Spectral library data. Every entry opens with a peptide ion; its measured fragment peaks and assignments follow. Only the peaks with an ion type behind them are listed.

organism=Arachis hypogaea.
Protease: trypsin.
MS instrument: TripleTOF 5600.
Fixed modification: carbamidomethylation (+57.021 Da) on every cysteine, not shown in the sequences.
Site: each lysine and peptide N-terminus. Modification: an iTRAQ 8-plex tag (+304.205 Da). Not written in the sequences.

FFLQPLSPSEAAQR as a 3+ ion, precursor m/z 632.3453
217.080 [3.0%] internal SE
286.148 [6.3%] y2-NH3
303.178 [3.9%] y2
357.185 [3.9%] y3-NH3
374.214 [3.9%] y3
424.279 [11.9%] a1
445.251 [19.1%] y4
452.277 [82.4%] b1
456.209 [3.8%] internal PSEAA
571.348 [29.5%] a2
574.299 [8.5%] y5
599.348 [100.0%] b2
661.330 [25.2%] y6
684.448 [6.1%] a3
712.435 [30.7%] b3
758.380 [4.8%] y7
827.394 [3.0%] y8-H2O
840.493 [40.8%] b4
845.417 [52.1%] y8
958.508 [7.7%] y9
1037.550 [3.9%] y10-H2O
1055.557 [49.7%] y10
Confidence in the match: 0.99

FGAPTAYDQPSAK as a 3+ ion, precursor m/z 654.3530
101.071 [14.4%] immonium Q
136.073 [75.5%] immonium Y
451.320 [69.1%] y1
452.287 [13.3%] b1
509.308 [47.3%] b2
522.366 [14.4%] y2
552.346 [32.3%] a3
580.340 [100.0%] b3
609.390 [42.0%] y3
706.443 [15.7%] y4
1165.604 [13.4%] y8-H2O
Confidence in the match: 0.99

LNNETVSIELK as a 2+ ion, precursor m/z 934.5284
305.210 [69.5%] cleaved tag
451.310 [100.0%] y1
564.405 [64.3%] y2
646.393 [51.0%] b3
693.436 [30.2%] y3
775.426 [63.2%] b4
858.466 [57.5%] b5-H2O
876.467 [33.1%] b5
925.564 [28.0%] precursor-H2O^2
926.040 [37.4%] precursor-NH3^2
957.537 [19.7%] b6-H2O
975.550 [93.3%] b6
992.629 [57.2%] y6
1044.555 [33.3%] b7-H2O
1157.645 [25.5%] b8-H2O
1222.709 [28.5%] y8
1304.722 [21.0%] b9
1417.779 [24.1%] b10
1450.799 [30.2%] y10
Confidence in the match: 0.99

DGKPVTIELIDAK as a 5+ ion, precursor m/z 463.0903
298.177 [13.1%] internal PVT
305.210 [20.0%] cleaved tag
420.238 [100.0%] b1
451.318 [77.5%] y1
522.347 [9.3%] y2
637.386 [14.5%] y3
881.562 [14.5%] a3
909.555 [53.2%] b3
1188.726 [15.8%] b6-H2O
1206.741 [9.2%] b6
Confidence in the match: 0.98